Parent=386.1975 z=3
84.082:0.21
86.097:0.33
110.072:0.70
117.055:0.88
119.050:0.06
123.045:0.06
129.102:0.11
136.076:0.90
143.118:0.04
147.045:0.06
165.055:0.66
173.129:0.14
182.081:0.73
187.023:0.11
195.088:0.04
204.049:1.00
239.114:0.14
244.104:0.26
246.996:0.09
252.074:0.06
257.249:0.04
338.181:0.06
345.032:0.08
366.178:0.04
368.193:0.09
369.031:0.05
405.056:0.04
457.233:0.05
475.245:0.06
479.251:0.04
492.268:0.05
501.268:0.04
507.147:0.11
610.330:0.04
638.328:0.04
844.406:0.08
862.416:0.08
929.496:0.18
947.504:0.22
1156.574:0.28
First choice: HTVHKDSGLY [firm]
Formula: C51H77N15O16 | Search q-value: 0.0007 | Measured neutral mass: 1155.571 Da
Ion assignments: 84.082 = imm K-NH3, 86.097 = imm L/I, 110.072 = imm H, 136.076 = imm Y, 182.081 = y(1), 239.114 = b(2), 338.181 = b(3), 457.233 = b(4)-H2O, 475.245 = b(4), 479.251 = b(9)-H2O++, 844.406 = b(8)-H2O, 862.416 = b(8), 1156.574 = precursor

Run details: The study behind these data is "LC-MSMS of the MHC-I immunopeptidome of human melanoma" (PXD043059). Sampled organism(s): Homo sapiens. Recorded for this sample: extract: MHC class I immunoprecipitated peptides. There was no protease digestion in this experiment. Source instrument: orbitrap.